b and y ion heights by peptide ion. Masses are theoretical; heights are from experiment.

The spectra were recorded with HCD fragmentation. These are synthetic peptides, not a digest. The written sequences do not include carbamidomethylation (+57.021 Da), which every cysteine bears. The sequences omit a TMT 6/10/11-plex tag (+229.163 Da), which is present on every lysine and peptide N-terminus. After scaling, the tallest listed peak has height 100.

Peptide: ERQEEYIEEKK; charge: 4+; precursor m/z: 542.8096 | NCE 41
258.161	38	b2 2+
322.190	11	b3 2+
331.211	6	y4 3+
359.213	21	b1
367.270	29	y2 2+
376.276	57	y1
386.711	39	b4 2+
431.792	42	y3 2+
451.232	81	b5 2+
496.313	100	y4 2+
515.314	24	b2
532.764	53	b6 2+
552.855	76	y5 2+
589.306	25	b7 2+
604.009	12	y10 3+
634.387	61	y6 2+
643.372	2	b3
653.827	28	b8 2+
698.908	24	y7 2+
718.349	17	b9 2+
733.534	2	y2
763.429	10	y8 2+
772.415	6	b4
827.459	15	y9 2+
862.576	2	y3
896.978	4	b10 2+
901.458	17	b5
991.619	3	y4
1064.521	13	b6
1177.605	5	b7
1306.648	6	b8
1435.690	5	b9

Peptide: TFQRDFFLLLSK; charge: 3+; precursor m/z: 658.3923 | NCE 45
331.218	37	b1
376.276	47	y1
381.727	11	b4 2+
439.240	58	b5 2+
463.308	100	y2
478.286	38	b2
512.774	14	b6 2+
576.392	68	y3
586.309	32	b7 2+
606.345	32	b3
642.851	23	b8 2+
689.476	38	y4
699.393	9	b9 2+
755.935	2	b10 2+
762.446	6	b4
802.560	16	y5
877.473	10	b5
949.628	6	y6
1024.541	6	b6
1096.697	2	y7
1171.610	12	b7
1211.724	4	y8
1284.694	9	b8
1397.778	7	b9

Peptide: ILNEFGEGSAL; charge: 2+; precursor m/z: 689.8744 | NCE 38
132.102	13	y1
203.139	19	y2
290.171	1	y3
343.254	22	b1
347.193	1	y4
456.338	19	b2
570.381	27	b3
699.424	100	b4
846.492	38	b5
903.514	35	b6
1032.556	12	b7
1089.578	7	b8
1176.610	3	b9

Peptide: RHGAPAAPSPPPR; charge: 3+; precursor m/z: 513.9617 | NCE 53
175.119	75	y1
193.639	3	b1 2+
233.642	23	y4 2+
262.169	12	b2 2+
272.172	39	y2
290.679	37	b3 2+
326.198	37	b4 2+
369.224	73	y3
374.724	85	b5 2+
386.271	25	b1
410.243	64	b6 2+
445.762	47	b7 2+
466.277	100	y4
494.288	7	b8 2+
537.804	4	b9 2+
553.309	42	y5
580.352	15	b3
650.362	33	y6
651.389	38	b4
721.399	8	y7
748.442	4	b5
819.479	8	b6
889.489	5	y9
890.516	11	b7

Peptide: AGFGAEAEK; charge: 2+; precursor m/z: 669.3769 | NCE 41
301.207	74	b1
358.229	66	b2
376.276	100	y1
505.297	81	b3
562.319	55	b4
576.355	88	y3
633.356	48	b5
705.398	38	y4
762.398	93	b6
776.435	22	y5
833.457	94	y6
962.478	44	b8
1037.547	49	y8